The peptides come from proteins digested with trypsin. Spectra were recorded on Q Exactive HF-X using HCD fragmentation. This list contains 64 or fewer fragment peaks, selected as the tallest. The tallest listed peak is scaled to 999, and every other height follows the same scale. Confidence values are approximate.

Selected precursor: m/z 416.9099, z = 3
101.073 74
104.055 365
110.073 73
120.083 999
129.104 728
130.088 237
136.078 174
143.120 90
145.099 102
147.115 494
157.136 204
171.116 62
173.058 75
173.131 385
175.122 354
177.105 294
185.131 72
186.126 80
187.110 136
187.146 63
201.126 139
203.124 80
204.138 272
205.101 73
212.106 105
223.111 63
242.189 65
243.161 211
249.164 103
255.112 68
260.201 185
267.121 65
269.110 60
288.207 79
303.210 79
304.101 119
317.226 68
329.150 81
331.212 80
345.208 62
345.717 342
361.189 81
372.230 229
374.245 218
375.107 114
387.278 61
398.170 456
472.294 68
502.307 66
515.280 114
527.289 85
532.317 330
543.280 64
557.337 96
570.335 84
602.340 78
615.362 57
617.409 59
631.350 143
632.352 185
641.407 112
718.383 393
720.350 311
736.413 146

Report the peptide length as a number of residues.
12 amino acid residues.

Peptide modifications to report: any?
Modifications to report: none.

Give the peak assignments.
147.115 (y1+ +K), 260.201 (y2+ +I), 532.317 (y5+ +NGT), 736.413 (y7+ +GF), 242.189 (b2+ +LK), 570.335 (b6+), 129.104 (y1-H2O+), 130.088 (y1-NH3+), 201.126 (y4-NH3++), 329.150 (int DGVG), 361.189 (int GVGF), 120.083 (imm F)

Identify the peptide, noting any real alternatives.
LKDGVGFNGTIK
Match probability: 0.99

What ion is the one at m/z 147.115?
m/z: 147.115 | Ion: y1+ | Description: the last residue (K), charge 1+

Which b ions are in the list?
b2 and b6.

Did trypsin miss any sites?
Yes; the enzyme missed 1, after K2.

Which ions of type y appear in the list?
y1, y2, y5 and y7.